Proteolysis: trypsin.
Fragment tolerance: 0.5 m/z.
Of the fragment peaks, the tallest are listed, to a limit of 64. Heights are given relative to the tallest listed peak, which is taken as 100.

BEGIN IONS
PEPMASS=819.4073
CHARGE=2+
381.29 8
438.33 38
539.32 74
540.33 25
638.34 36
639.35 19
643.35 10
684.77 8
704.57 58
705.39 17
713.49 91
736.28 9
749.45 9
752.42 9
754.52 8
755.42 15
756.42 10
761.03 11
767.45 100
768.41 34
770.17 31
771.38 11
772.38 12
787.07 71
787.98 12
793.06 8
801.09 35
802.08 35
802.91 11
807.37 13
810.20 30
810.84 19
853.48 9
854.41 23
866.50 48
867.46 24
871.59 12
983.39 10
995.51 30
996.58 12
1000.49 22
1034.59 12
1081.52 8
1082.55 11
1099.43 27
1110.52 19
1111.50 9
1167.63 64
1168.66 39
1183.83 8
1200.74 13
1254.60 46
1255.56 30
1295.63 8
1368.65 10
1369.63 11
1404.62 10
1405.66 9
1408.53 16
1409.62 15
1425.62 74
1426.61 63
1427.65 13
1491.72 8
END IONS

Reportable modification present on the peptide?
None to report.

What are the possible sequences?
  VIGNSGDEVEVTGFSK (0.99)

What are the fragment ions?
381.29,y(3)
438.33,y(4)
539.32,y(5)
638.34,y(6)
767.45,y(7)
866.50,y(8)
995.51,y(9)
1110.52,y(10)
1167.63,y(11)
1254.60,y(12)
1368.65,y(13)
684.77,y(13)^2+
1425.62,y(14)
713.49,y(14)^2+
770.17,y(15)^2+
643.35,b(7)
772.38,b(8)
871.59,b(9)
1000.49,b(10)
1099.43,b(11)
1200.74,b(12)
1404.62,b(14)
1491.72,b(15)
749.45,y(7)-H2O
761.03,y(15)-H2O^2+
754.52,b(8)-H2O
755.42,b(8)-NH3
853.48,b(9)-H2O
854.41,b(9)-NH3
983.39,b(10)-NH3
1081.52,b(11)-H2O
1082.55,b(11)-NH3
810.20,prec-H2O^2+
540.33,y(5) 13C
639.35,y(6) 13C
768.41,y(7) 13C
867.46,y(8) 13C
996.58,y(9) 13C
1111.50,y(10) 13C
1168.66,y(11) 13C
1255.56,y(12) 13C
1369.63,y(13) 13C
1405.66,b(14) 13C
1426.61,y(14) 13C